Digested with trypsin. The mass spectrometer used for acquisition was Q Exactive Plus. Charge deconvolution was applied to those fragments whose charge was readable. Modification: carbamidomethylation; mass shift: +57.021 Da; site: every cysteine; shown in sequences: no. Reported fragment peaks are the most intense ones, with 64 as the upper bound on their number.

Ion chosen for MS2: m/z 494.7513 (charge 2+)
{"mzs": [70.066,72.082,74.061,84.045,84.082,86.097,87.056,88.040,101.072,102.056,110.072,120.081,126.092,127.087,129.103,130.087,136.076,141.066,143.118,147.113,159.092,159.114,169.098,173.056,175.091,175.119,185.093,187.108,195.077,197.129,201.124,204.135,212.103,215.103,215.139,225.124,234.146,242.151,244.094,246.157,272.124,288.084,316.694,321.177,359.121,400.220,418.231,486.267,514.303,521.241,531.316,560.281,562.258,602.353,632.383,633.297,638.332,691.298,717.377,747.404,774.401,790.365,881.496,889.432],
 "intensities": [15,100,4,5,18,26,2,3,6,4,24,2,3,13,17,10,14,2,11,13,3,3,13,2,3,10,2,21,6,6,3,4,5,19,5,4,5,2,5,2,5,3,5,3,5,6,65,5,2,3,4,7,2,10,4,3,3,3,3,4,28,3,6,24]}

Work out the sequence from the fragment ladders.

The neutral mass calculated from the precursor m/z 494.7513 and charge 2+ is 987.488 Da.

From the C-terminus, the y series, with water plus one proton (19.018) as its origin:
y1 147.113: +128.095 = K
y2 234.146: +87.033 = S
y3 321.177: +87.031 = S
y4 418.231: +97.054 = P
y5 531.316: +113.085 = L/I
y6 602.353: +71.037 = A
y7 717.377: +115.024 = D
y8 774.401: +57.024 = G
y9 889.432: +115.031 = D
Gap from the last y ion to MH+: 99.06 = V

Reading from the N-terminal end, the b series starts at a proton (1.007):
b2 215.103: +214.096 = a gap that may be D + V (this step gives no order)
b3 272.124: +57.021 = G

The match is the peptide VDGDALPSSK. Its calculated mass is 987.487 Da. Telling L from I takes more than these masses.

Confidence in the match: very strong
Explained peaks: 72.082: imm V, 418.231: y(4), 774.401: y(8), 86.097: imm L/I, 889.432: y(9), 187.108: a(2), 215.103: b(2), 84.082: imm K-NH3, 129.103: y(1)-H2O, 70.066: imm P, 147.113: y(1), 602.353: y(6), 130.087: y(1)-NH3, 400.220: y(4)-H2O, 234.146: y(2), 272.124: b(3), 244.094: int GDA, 359.121: int DGDA, 531.316: y(5), 288.084: int DGD, 717.377: y(7), 321.177: y(3), 88.040: imm D, 173.056: int DG, 185.093: int PS